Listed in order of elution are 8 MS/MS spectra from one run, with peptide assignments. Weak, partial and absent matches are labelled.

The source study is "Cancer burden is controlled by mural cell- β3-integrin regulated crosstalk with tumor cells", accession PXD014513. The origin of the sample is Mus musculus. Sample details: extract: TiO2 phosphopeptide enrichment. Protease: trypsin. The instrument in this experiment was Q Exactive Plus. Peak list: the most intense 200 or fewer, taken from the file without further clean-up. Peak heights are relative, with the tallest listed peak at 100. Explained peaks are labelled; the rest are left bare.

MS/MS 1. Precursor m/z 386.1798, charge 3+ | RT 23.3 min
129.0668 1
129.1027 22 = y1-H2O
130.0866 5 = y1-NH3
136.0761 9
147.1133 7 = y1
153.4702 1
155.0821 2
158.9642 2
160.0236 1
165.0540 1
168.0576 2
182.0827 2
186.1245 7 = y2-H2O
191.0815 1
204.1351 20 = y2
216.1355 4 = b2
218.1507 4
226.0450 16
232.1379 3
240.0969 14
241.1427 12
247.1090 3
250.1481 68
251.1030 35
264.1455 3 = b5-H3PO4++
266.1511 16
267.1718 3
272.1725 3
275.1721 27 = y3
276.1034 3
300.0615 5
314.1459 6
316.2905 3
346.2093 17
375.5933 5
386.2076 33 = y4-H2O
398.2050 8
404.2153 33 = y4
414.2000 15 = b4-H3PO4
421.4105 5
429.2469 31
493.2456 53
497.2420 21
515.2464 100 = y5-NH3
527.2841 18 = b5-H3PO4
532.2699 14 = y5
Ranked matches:
1. SKES(+79.97)LQEAGK (probable)
Share of listed intensity explained: 46%; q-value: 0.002; Protein: Monocarboxylate transporter 1 (Slc16a1, P53986); Precursor neutral mass: 1155.518 Da; Order taken from the database: S1-K2, E3-L5

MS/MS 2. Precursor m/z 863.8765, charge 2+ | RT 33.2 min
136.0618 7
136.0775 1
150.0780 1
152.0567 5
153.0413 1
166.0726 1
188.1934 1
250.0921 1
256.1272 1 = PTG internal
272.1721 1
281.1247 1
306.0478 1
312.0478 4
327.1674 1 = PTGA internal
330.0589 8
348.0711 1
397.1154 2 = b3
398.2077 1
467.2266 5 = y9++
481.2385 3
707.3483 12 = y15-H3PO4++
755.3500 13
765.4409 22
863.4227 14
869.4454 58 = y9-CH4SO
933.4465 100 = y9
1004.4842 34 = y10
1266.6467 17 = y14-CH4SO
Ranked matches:
1. NTT(+79.97)PTGAAPPAGM(+15.99)TSTR (favoured)
Precursor neutral mass: 1725.738 Da

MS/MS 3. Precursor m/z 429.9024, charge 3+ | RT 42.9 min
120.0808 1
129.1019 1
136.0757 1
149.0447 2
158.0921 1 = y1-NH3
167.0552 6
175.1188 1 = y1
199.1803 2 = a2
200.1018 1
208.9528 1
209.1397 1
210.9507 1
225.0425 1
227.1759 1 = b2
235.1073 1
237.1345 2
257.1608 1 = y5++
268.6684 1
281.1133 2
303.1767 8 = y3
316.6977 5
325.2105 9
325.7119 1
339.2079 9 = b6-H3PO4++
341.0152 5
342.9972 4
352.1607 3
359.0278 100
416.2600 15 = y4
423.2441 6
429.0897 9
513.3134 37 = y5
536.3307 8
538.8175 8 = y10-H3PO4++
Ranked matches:
1. LLRQS(+79.97)PPLAGR (secure)
Share of listed intensity explained: 32%; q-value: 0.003; Protein: Palmitoyltransferase ZDHHC5 (Zdhhc5, Q8VDZ4); Precursor neutral mass: 1286.685 Da; Order taken from the database: R3-P6, A9-G10

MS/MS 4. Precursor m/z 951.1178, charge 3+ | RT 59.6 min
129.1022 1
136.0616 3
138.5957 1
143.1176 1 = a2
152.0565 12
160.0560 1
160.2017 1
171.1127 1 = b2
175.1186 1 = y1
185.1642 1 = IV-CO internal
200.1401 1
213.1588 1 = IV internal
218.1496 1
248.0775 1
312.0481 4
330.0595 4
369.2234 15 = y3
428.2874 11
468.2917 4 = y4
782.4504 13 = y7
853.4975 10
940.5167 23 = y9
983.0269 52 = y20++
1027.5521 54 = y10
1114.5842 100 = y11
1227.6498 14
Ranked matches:
1. AVSS(+79.97)PPTS(+79.97)PRPGSAATISSSASNIVPPR (uncertain)
2. AVS(+79.97)SPPTS(+79.97)PRPGSAATISSSASNIVPPR (outside chance)
3. AVS(+79.97)S(+79.97)PPTSPRPGSAATISSSASNIVPPR (outside chance)
Protein: Signal recognition particle subunit SRP72 (Srp72, F8VQC1); Precursor neutral mass: 2850.332 Da

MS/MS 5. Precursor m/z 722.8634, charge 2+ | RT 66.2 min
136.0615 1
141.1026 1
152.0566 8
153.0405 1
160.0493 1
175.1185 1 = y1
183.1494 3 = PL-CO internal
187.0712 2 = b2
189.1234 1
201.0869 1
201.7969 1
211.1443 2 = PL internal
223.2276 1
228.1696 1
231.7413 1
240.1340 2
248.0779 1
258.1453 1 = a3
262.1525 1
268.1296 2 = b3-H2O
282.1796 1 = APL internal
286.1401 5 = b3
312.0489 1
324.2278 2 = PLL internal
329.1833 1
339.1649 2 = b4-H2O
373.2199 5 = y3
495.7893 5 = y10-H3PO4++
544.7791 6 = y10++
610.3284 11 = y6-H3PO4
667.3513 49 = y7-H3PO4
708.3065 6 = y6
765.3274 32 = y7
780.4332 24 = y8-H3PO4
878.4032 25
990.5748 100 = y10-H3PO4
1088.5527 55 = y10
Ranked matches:
1. EGVAPLLGPAS(+79.97)PTR (secure)
Share of listed intensity explained: 88%; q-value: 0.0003; Protein: Kinase (Itpkb, B2RXC2); Precursor neutral mass: 1443.712 Da; Order taken from the database: E1-G2, P5-L7, P9-S11, P12-T13

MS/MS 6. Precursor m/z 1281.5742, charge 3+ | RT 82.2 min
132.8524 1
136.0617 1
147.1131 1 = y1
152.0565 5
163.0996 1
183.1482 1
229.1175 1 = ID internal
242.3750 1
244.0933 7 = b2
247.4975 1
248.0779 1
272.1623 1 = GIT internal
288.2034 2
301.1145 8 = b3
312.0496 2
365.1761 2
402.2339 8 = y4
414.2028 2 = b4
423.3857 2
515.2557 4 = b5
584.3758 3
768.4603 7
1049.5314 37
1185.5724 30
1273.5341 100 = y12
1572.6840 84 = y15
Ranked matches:
1. NEGITQPLPDS(+79.97)PKPMGTDQAIDALSSDFTC(+57.02)SSPTGK (uncertain)
2. NEGITQPLPDSPKPMGT(+79.97)DQAIDALSSDFTC(+57.02)SSPTGK (outside chance)
Precursor neutral mass: 3841.701 Da

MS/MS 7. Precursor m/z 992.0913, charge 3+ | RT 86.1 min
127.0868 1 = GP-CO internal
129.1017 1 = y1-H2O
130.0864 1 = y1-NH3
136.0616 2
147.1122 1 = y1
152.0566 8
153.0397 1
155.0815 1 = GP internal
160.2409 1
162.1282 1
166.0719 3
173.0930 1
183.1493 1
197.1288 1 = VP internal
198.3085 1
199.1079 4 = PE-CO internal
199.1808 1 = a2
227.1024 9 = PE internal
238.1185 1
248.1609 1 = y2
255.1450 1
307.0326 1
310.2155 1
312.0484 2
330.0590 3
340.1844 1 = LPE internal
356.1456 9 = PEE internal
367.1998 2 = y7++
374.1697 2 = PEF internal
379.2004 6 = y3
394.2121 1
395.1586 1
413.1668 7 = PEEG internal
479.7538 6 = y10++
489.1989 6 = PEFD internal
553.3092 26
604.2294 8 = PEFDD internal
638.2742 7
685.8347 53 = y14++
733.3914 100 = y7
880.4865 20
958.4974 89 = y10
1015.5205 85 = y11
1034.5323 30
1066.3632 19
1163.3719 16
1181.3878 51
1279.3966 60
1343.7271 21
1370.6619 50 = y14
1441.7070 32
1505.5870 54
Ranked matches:
1. LLPEFDDSDY(+79.97)DDVPEEGPGAPASVMTK (outside chance)
2. LLPEFDDS(+79.97)DYDDVPEEGPGAPASVMTK (outside chance)
Precursor neutral mass: 2973.252 Da

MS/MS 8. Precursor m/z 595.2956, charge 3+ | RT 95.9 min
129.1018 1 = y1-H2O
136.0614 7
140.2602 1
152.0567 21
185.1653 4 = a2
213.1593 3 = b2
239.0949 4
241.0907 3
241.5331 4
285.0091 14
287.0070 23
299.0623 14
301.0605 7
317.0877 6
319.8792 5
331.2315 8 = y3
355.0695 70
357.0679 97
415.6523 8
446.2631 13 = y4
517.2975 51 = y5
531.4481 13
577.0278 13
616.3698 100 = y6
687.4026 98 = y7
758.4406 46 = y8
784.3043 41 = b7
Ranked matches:
1. VLS(+79.97)TSTDLEAAVADALK (uncertain)
2. VLSTS(+79.97)TDLEAAVADALK (outside chance)
3. VLST(+79.97)STDLEAAVADALK (outside chance)
4. VLSTST(+79.97)DLEAAVADALK (outside chance)
Protein: CLIP-associating protein 1 (Clasp1, Q80TV8); Precursor neutral mass: 1782.865 Da